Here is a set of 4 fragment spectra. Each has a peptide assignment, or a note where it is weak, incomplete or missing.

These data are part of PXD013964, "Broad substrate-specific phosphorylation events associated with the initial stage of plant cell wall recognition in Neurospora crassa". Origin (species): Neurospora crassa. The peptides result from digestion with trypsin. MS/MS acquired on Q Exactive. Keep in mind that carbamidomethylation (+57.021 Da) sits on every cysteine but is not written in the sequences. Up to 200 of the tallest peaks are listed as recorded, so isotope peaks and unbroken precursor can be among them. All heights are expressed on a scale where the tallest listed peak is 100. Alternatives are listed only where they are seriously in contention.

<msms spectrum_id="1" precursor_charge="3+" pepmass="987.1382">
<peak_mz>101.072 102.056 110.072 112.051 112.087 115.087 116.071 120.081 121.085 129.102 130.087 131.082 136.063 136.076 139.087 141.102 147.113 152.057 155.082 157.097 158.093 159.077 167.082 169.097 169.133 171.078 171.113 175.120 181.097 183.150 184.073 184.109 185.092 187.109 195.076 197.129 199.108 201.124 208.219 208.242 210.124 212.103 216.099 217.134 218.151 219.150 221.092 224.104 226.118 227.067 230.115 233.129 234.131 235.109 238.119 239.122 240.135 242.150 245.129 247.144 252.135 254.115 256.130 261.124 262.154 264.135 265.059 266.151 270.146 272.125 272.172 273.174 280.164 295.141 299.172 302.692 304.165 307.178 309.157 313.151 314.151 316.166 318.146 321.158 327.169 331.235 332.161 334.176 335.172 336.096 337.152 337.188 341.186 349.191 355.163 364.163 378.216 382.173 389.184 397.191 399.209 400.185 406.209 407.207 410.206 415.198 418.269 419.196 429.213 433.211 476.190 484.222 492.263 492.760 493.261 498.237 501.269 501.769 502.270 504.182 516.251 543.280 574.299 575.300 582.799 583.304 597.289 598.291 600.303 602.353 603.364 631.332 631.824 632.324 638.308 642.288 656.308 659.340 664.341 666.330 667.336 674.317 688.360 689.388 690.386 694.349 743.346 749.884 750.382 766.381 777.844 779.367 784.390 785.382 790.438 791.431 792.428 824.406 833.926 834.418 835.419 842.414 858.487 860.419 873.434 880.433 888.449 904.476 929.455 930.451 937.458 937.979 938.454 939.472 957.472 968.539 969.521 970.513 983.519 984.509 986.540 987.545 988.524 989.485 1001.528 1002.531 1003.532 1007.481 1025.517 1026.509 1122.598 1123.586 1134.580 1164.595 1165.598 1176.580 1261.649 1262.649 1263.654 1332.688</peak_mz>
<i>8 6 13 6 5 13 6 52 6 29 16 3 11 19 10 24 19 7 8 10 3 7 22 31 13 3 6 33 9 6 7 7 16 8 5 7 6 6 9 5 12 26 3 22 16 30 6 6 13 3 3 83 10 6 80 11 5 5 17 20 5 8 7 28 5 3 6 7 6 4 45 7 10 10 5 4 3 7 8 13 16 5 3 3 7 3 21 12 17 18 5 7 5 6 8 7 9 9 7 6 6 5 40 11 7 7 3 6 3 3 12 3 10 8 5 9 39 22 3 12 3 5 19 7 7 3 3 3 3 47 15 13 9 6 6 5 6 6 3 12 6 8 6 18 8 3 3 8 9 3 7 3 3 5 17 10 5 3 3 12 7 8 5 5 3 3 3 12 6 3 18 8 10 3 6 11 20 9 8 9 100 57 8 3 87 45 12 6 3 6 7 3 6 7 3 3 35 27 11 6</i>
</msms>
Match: FVSPFSTTGTPAPAS[+79.9663]PAPYPNTSPSSLAK picked at isotope +2
Chance of being right: 0.75
Alternative assignments: FVSPFSTTGT[+79.9663]PAPASPAPYPNTSPSSLAK picked at isotope +2 (confidence 0.05)
Positional isomers that this scan does not fully resolve.
Ions assigned for the first candidate: [(120.081, "imm(F)"), (121.085, "imm(F) isotope"), (129.102, "y1-18"), (130.087, "y1-17"), (136.076, "imm(Y)"), (147.113, "y1"), (201.124, "y2-17"), (218.151, "y2"), (219.150, "a2"), (238.119, "internal GTP-18"), (239.122, "internal GTP-18 isotope"), (240.135, "internal APA"), (247.144, "b2"), (252.135, "internal TPA-18"), (254.115, "internal SPS-18"), (256.130, "internal GTP"), (266.151, "internal PAP"), (270.146, "internal TPA"), (272.125, "internal SPS"), (295.141, "internal PNT-18"), (313.151, "internal PNT"), (314.151, "internal SPF-18"), (316.166, "b3-18"), (327.169, "internal GTPA"), (331.235, "y3"), (332.161, "internal SPF"), (334.176, "b3"), (336.096, "internal PAS[+79.9663]"), (337.188, "internal PAPA"), (400.185, "internal PNTS"), (418.269, "y4"), (419.196, "internal SPFS"), (429.213, "internal PAPY"), (433.211, "internal PFST"), (492.263, "y10-18^2"), (492.760, "y10-18^2 isotope"), (493.261, "y10-18^2 2nd isotope"), (501.269, "y10^2"), (501.769, "y10^2 isotope"), (502.270, "y10^2 2nd isotope"), (582.799, "y11^2"), (583.304, "y11^2 isotope"), (602.353, "y6"), (631.332, "y12^2"), (689.388, "y7"), (690.386, "y7 isotope"), (749.884, "y15-98^2"), (750.382, "y15-98^2 isotope"), (766.381, "b7"), (790.438, "y8"), (833.926, "y17-98^2"), (904.476, "y9"), (937.458, "y28^3"), (983.519, "y10-18"), (984.509, "y10-17"), (1001.528, "y10"), (1002.531, "y10 isotope"), (1003.532, "y10 2nd isotope"), (1007.481, "b10-18"), (1164.595, "y11"), (1165.598, "y11 isotope"), (1261.649, "y12"), (1262.649, "y12 isotope"), (1263.654, "y12 2nd isotope"), (1332.688, "y13")]

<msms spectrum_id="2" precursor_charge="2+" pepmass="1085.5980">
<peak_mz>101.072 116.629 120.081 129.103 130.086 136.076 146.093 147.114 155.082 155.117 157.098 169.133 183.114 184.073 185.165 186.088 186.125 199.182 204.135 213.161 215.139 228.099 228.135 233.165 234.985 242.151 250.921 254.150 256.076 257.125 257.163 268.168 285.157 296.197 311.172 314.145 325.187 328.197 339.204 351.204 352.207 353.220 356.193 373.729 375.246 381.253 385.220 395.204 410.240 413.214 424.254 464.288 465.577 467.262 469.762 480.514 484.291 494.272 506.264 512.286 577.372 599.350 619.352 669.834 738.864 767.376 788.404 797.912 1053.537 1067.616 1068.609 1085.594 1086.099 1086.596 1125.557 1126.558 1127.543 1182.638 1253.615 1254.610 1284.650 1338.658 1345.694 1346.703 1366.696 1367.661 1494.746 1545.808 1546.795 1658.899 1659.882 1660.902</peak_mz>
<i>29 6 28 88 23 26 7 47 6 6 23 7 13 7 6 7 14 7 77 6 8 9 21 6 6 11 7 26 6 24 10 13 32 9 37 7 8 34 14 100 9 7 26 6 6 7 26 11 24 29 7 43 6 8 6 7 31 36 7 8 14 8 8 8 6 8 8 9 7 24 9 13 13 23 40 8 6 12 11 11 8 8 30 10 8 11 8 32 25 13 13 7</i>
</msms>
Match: GVAGAGVLSIYDQLQVLLFGK + a sodium ion in place of a proton (+21.982 Da) (site open)
Chance of being right: 0.90
Ions assigned: [(101.072, "imm(Q)"), (120.081, "imm(F)"), (129.103, "a2"), (130.086, "y1-17"), (136.076, "imm(Y)"), (147.114, "y1"), (157.098, "b2"), (185.165, "internal VL-28"), (186.088, "internal GAG"), (186.125, "y2-18"), (204.135, "y2"), (213.161, "internal VL"), (228.135, "b3"), (242.151, "internal QL"), (257.125, "internal AGAG"), (257.163, "a4"), (285.157, "b4"), (328.197, "a5"), (351.204, "y3"), (352.207, "y3 isotope"), (356.193, "b5"), (385.220, "a6"), (395.204, "b6-18"), (413.214, "b6"), (464.288, "y4"), (484.291, "a7"), (494.272, "b7-18"), (512.286, "b7"), (577.372, "y5"), (1085.594, "prec^2"), (1086.099, "prec^2 isotope"), (1086.596, "prec^2 2nd isotope"), (1125.557, "b12"), (1126.558, "b12 isotope"), (1182.638, "y10"), (1253.615, "b13"), (1254.610, "b13 isotope"), (1345.694, "y11"), (1346.703, "y11 isotope"), (1366.696, "b14"), (1494.746, "b15"), (1545.808, "y13"), (1658.899, "y14")]

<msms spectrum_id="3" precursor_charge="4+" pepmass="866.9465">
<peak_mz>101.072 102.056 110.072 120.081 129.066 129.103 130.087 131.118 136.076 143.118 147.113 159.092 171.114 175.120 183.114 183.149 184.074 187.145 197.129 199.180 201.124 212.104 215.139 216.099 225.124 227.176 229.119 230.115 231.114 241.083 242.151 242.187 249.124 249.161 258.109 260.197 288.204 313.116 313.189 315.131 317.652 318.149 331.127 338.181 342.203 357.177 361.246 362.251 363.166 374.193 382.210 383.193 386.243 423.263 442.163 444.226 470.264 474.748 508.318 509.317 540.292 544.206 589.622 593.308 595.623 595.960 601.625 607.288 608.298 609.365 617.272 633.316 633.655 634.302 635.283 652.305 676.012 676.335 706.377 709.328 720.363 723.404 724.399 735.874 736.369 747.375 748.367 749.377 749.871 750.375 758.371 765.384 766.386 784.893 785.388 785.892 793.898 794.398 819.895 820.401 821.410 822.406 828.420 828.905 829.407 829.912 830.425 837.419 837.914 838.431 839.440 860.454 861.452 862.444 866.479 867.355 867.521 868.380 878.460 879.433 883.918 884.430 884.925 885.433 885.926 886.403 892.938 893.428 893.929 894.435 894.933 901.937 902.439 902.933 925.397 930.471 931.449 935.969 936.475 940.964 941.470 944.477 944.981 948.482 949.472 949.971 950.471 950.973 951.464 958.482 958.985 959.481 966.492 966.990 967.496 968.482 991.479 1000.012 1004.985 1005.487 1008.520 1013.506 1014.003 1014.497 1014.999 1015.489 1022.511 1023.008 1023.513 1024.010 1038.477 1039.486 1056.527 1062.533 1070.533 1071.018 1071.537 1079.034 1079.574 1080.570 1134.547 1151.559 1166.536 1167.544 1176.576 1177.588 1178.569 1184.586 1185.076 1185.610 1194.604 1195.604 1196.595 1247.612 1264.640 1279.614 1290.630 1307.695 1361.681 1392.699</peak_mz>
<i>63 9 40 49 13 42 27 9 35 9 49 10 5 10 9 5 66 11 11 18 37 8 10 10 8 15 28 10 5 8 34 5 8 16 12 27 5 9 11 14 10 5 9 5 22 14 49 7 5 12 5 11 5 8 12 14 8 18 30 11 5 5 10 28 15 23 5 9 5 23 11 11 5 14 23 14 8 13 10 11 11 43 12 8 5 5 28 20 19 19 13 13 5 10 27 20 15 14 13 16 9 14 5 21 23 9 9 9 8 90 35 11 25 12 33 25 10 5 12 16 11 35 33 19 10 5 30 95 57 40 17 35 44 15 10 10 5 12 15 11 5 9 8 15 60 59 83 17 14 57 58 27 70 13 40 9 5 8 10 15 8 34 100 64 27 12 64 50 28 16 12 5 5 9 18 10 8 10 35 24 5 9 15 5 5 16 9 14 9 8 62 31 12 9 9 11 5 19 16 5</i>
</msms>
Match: QEGISHLLSEGLNHASELQILDLQDNTFTLK picked at isotope +1
Chance of being right: 0.99
Ions assigned: [(101.072, "a1"), (102.056, "imm(E)"), (110.072, "imm(H)"), (120.081, "imm(F)"), (129.103, "y1-18"), (130.087, "y1-17"), (143.118, "internal GI-28"), (147.113, "y1"), (171.114, "internal GI"), (183.114, "internal IS-18"), (187.145, "internal TL-28"), (197.129, "internal TL-18"), (199.180, "internal LL-28"), (201.124, "internal IS"), (215.139, "internal TL"), (216.099, "internal NT"), (227.176, "internal LL"), (229.119, "internal LD"), (230.115, "a2"), (231.114, "internal TF-18"), (241.083, "b2-17"), (242.151, "internal LQ"), (242.187, "y2-18"), (249.124, "internal TF"), (258.109, "b2"), (260.197, "y2"), (313.116, "internal DNT-18"), (315.131, "b3"), (317.652, "b6-18^2"), (318.149, "b6-17^2"), (331.127, "internal DNT"), (338.181, "internal ISH"), (342.203, "internal ILD"), (357.177, "internal DLQ"), (361.246, "y3"), (362.251, "y3 isotope"), (363.166, "internal NTF"), (374.193, "b7-18^2"), (383.193, "b7^2"), (470.264, "internal QILD"), (474.748, "b9-17^2"), (508.318, "y4"), (509.317, "y4 isotope"), (540.292, "y9^2"), (601.625, "b17^3"), (609.365, "y5"), (634.302, "b6-18"), (635.283, "b6-17"), (652.305, "b6"), (706.377, "y6-17"), (723.404, "y6"), (747.375, "b7-18"), (748.367, "b7-17"), (749.377, "b7-17 isotope"), (750.375, "b7-17 2nd isotope"), (758.371, "b14^2"), (765.384, "b7"), (766.386, "b7 isotope"), (784.893, "b15-18^2"), (785.388, "b15-17^2"), (785.892, "b15-17^2 isotope"), (793.898, "b15^2"), (794.398, "b15^2 isotope"), (828.420, "b16-18^2"), (828.905, "b16-17^2"), (829.407, "b16-17^2 isotope"), (829.912, "b16-17^2 2nd isotope"), (837.419, "b16^2"), (837.914, "b16^2 isotope"), (838.431, "y7"), (839.440, "y7 isotope"), (860.454, "b8-18"), (861.452, "b8-17"), (862.444, "prec-17^4"), (892.938, "b17-18^2"), (893.428, "b17-17^2"), (893.929, "b17-17^2 isotope"), (894.435, "b17-17^2 2nd isotope"), (894.933, "b17-17^2 3rd isotope"), (901.937, "b17^2"), (902.439, "b17^2 isotope"), (902.933, "b17^2 2nd isotope"), (948.482, "b9-17"), (949.472, "y8-17"), (950.471, "y8-17 isotope"), (958.482, "b18^2"), (958.985, "b18^2 isotope"), (959.481, "b18^2 2nd isotope"), (966.492, "y8"), (967.496, "y8 isotope"), (1013.506, "b19-18^2"), (1014.003, "b19-17^2"), (1014.497, "b19-17^2 isotope"), (1014.999, "b19-17^2 2nd isotope"), (1022.511, "b19^2"), (1023.008, "b19^2 isotope"), (1023.513, "b19^2 2nd isotope"), (1024.010, "b19^2 3rd isotope"), (1062.533, "y9-17"), (1070.533, "b20-17^2"), (1079.574, "y9"), (1080.570, "y9 isotope"), (1134.547, "b11-17"), (1151.559, "b11"), (1176.576, "y10-18"), (1177.588, "y10-17"), (1184.586, "b22-17^2"), (1185.610, "y21^2"), (1194.604, "y10"), (1195.604, "y10 isotope"), (1247.612, "b12-17"), (1264.640, "b12"), (1307.695, "y11"), (1361.681, "b13-17")]

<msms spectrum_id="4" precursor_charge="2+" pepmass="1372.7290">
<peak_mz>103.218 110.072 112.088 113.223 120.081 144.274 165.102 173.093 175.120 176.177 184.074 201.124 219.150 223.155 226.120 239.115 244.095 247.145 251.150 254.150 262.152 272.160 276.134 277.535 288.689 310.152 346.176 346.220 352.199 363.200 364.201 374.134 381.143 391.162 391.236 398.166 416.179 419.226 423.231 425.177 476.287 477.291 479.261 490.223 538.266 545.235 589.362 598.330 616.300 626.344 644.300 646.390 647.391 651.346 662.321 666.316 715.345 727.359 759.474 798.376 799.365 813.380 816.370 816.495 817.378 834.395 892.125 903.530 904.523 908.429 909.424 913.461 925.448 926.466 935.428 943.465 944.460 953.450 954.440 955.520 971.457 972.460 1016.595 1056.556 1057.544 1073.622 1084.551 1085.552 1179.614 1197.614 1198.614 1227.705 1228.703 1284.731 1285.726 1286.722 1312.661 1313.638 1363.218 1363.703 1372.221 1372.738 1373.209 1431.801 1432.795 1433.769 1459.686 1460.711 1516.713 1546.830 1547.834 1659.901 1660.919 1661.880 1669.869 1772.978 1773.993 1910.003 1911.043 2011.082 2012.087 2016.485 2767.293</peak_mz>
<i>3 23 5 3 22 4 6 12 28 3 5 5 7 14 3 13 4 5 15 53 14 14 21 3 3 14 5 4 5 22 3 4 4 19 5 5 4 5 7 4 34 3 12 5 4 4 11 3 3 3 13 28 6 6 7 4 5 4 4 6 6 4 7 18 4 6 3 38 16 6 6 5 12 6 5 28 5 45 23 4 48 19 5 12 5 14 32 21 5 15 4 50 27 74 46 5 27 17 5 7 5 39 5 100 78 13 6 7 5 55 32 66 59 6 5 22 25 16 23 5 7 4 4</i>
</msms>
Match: ATVFQDATHILDFGPGGISGLGILTSR picked at isotope +1
Chance of being right: 0.99
Ions assigned: [(110.072, "imm(H)"), (112.088, "imm(R-17)"), (120.081, "imm(F)"), (173.093, "b2"), (175.120, "y1"), (201.124, "internal TV"), (219.150, "internal VF-28"), (223.155, "internal HI-28"), (239.115, "internal TH"), (244.095, "internal QD"), (247.145, "internal VF"), (251.150, "internal HI"), (254.150, "b3-18"), (262.152, "y2"), (272.160, "b3"), (276.134, "internal FQ"), (310.152, "internal ATH"), (346.176, "y3-17"), (352.199, "internal THI"), (363.200, "y3"), (364.201, "y3 isotope"), (391.162, "internal FQD"), (391.236, "a4"), (416.179, "internal QDAT"), (419.226, "b4"), (425.177, "internal DATH"), (476.287, "y4"), (477.291, "y4 isotope"), (479.261, "internal HILD"), (589.362, "y5"), (644.300, "b6-18"), (646.390, "y6"), (647.391, "y6 isotope"), (662.321, "b6"), (715.345, "b7-18"), (759.474, "y7"), (816.495, "y8"), (834.395, "b8"), (903.530, "y9"), (943.465, "a9"), (944.460, "a9 isotope"), (953.450, "b9-18"), (954.440, "b9-17"), (955.520, "y19^2"), (971.457, "b9"), (972.460, "b9 isotope"), (1016.595, "y10"), (1056.556, "a10"), (1073.622, "y11"), (1084.551, "b10"), (1085.552, "b10 isotope"), (1179.614, "b11-18"), (1197.614, "b11"), (1198.614, "b11 isotope"), (1227.705, "y13"), (1228.703, "y13 isotope"), (1284.731, "y14"), (1285.726, "y14 isotope"), (1286.722, "y14 2nd isotope"), (1312.661, "b12"), (1363.218, "prec-18^2"), (1363.703, "prec-17^2"), (1372.221, "prec^2"), (1431.801, "y15"), (1432.795, "y15 isotope"), (1516.713, "b14"), (1546.830, "y16"), (1547.834, "y16 isotope"), (1659.901, "y17"), (1772.978, "y18"), (1773.993, "y18 isotope"), (2011.082, "y20"), (2012.087, "y20 isotope")]